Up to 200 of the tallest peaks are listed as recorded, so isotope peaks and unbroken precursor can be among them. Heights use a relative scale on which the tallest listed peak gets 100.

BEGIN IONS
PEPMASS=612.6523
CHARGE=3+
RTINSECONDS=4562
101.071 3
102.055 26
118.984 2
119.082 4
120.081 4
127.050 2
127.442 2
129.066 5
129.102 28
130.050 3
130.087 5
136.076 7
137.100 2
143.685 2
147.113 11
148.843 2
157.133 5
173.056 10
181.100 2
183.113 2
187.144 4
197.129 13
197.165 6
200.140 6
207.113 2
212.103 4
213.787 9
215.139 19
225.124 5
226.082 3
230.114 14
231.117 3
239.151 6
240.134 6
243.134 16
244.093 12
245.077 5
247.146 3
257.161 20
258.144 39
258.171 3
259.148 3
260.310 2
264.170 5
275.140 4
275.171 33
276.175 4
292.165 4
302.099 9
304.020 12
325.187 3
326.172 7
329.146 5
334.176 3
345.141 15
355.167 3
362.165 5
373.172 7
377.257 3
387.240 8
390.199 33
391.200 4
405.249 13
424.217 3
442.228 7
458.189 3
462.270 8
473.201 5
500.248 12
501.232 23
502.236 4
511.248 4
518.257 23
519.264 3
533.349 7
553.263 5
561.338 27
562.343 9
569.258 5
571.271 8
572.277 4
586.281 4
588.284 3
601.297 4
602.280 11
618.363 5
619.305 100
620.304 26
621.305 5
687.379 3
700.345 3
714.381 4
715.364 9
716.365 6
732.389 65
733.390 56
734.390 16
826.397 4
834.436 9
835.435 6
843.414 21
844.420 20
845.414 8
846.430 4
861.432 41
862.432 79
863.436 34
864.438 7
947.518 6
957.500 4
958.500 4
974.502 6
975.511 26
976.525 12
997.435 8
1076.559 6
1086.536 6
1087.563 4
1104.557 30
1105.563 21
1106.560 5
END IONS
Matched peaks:
- 147.113: y1
- 275.171: y2
- 390.199: y3
- 518.257: y4
- 619.305: y5
- 732.389: y6
- 861.432: y7
- 292.165: b2
- 405.249: b3
- 462.270: b4
- 561.338: b5
- 618.363: b6
- 862.432: b8
- 975.511: b9
- 1104.557: b10
- 129.102: y1-H2O
- 130.087: y1-NH3
- 257.161: y2-H2O
- 258.144: y2-NH3
- 373.172: y3-NH3
- 500.248: y4-H2O
- 501.232: y4-NH3
- 601.297: y5-H2O
- 602.280: y5-NH3
- 714.381: y6-H2O
- 843.414: y7-H2O
- 275.140: b2-NH3
- 387.240: b3-H2O
- 957.500: b9-H2O
- 264.170: a2
- 377.257: a3
- 533.349: a5
- 834.436: a8
- 947.518: a9
- 1076.559: a10
- 173.056: internal GD
- 187.144: internal IT-CO
- 197.129: internal IT-H2O
- 212.103: internal TQ-H2O
- 215.139: internal IT
- 225.124: internal EL-H2O
- 230.114: internal TQ
- 243.134: internal EL
- 244.093: internal QD
- 245.077: internal DE
- 302.099: internal GDE
- 329.146: internal GVGD
- 334.176: internal YLG
- 345.141: internal TQD
- 473.201: internal TQDQ
- 101.071: immonium Q
- 102.055: immonium E
- 136.076: immonium Y
- 231.117: internal TQ isotope
- 259.148: y2-NH3 isotope
- 276.175: y2 isotope
- 391.200: y3 isotope
- 502.236: y4-NH3 isotope
- 519.264: y4 isotope
- 562.343: b5 isotope
- 620.304: y5 isotope
- 621.305: y5 2nd isotope
- 733.390: y6 isotope
- 734.390: y6 2nd isotope
- 835.435: a8 isotope
- 844.420: y7-H2O isotope
- 863.436: b8 isotope
- 864.438: b8 2nd isotope
- 958.500: b9-H2O isotope
- 1105.563: b10 isotope
- 1106.560: b10 2nd isotope
Assignment: KYLGVGDELEITQDQK
Conf.: 99%
Mods: none | Formula: C80H130N20O29 | Calculated monoisotopic mass: 1834.9313 Da | Share of listed intensity explained: 83% | Bonds covered: 13 of 15 | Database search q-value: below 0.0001 | Source protein: Lipoprotein (HCBAA847_1967, A0AAI8MNW7) | Location: 149-164 | Organism: Helicobacter cinaedi | Stretches of unproven order: K1-Y2, D7-E8

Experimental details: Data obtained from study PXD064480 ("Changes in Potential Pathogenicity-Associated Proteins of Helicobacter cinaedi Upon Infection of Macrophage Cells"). Derived from Helicobacter cinaedi CCUG 18818 = ATCC BAA-847. Sample details: strain: ATCC BAA-847. Peptides were generated by digestion with trypsin. The mass spectrometer used for acquisition was Q Exactive HF.